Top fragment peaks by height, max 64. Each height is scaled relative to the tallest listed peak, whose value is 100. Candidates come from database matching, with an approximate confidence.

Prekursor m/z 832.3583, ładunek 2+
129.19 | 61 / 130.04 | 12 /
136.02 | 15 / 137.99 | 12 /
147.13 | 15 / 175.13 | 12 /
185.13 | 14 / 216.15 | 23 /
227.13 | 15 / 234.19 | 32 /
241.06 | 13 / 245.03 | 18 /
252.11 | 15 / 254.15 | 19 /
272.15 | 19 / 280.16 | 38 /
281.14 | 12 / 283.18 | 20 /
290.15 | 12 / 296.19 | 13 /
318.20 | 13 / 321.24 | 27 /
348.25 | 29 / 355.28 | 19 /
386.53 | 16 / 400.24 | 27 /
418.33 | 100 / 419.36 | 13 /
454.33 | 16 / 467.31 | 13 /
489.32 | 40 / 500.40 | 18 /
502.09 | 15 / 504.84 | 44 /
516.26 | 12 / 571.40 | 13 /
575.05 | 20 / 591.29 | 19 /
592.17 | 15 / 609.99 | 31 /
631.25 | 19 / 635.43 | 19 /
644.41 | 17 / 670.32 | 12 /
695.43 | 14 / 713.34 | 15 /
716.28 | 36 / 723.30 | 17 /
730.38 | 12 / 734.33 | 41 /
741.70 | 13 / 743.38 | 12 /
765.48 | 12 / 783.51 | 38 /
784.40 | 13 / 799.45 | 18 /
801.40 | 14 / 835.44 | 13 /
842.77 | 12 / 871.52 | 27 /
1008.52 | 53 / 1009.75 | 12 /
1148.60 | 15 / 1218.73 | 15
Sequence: YDS(ph)PLHSASHAPSSK
ID confidence: 99%
Error: -1.1 ppm
Source protein: Actin-binding LIM protein 1 (Ablim1, Q8K4G5)
Location: 721-735
Observed mass: 1662.702 Da
Order taken from the database: Y1-S3, P4-L5, S9-H10
Ions assigned: {"y4": 418.33, "y1-H2O": 129.19, "y10": 1008.52, "y10²⁺": 504.84, "y5": 489.32, "precursor-H3PO4²⁺": 783.51, "y2": 234.19, "y12²⁺": 609.99, "b3-H3PO4 or y7-H2O²⁺": 348.25, "y9": 871.52, "y4-H2O": 400.24, "y3": 321.24, "y2-H2O": 216.15, "b11-H3PO4²⁺": 575.05, "y13-H3PO4²⁺": 644.41, "b11-H3PO4": 1148.60, "y12": 1218.73, "y7": 713.34, "y1": 147.13, "b6-H3PO4 or y7-H2O": 695.43, "y4+i": 419.36, "y8": 784.40}

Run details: The sample under study is from Mus musculus. The experiment used Orbitrap Fusion Lumos as its mass spectrometer. Expect fragment mass errors of up to 0.5 m/z.